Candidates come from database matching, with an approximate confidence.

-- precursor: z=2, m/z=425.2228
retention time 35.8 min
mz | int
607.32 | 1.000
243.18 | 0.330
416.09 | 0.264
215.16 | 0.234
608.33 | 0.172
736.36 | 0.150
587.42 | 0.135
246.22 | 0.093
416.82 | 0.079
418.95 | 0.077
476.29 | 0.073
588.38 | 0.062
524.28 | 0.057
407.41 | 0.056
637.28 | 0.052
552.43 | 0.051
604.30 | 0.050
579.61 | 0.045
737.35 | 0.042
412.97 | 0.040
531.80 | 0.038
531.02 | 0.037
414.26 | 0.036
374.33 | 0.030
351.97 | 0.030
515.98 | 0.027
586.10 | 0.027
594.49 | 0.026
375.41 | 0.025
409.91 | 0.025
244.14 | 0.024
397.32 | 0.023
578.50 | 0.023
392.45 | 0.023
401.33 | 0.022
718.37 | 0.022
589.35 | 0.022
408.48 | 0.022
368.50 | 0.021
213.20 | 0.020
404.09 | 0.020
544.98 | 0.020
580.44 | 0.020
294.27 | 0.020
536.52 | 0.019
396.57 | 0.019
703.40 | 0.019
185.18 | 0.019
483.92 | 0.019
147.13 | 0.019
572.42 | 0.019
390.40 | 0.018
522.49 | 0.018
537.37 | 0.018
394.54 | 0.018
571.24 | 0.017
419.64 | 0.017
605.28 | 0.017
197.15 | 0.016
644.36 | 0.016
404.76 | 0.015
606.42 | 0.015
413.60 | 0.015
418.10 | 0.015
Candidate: IEMTEVK (99%)
Bond coverage: 4 of 6
Observed mass: 848.431 Da
Stretches of unproven order: T4-E5, V6-K7
Ion assignments: {"y2+": 246.22, "y4+": 476.29, "y5+": 607.32, "y6+": 736.36, "b2+": 243.18, "b3+": 374.33, "b5+": 604.30, "y6-H2O+": 718.37, "a2+": 215.16, "prec-H2O++": 416.09, "b5+ isotope": 605.28, "y5+ isotope": 608.33, "y6+ isotope": 737.35}

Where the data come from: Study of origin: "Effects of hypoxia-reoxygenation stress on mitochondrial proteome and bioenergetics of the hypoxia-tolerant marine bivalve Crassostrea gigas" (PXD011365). Taxon: Magallana gigas. Recorded for this sample: material: gill mitochondria; extract: phosphoprotein-enriched mitochondrial proteins. For digestion, trypsin was used. Ion dissociation was performed by CID. Fragment tolerance: 0.5 m/z.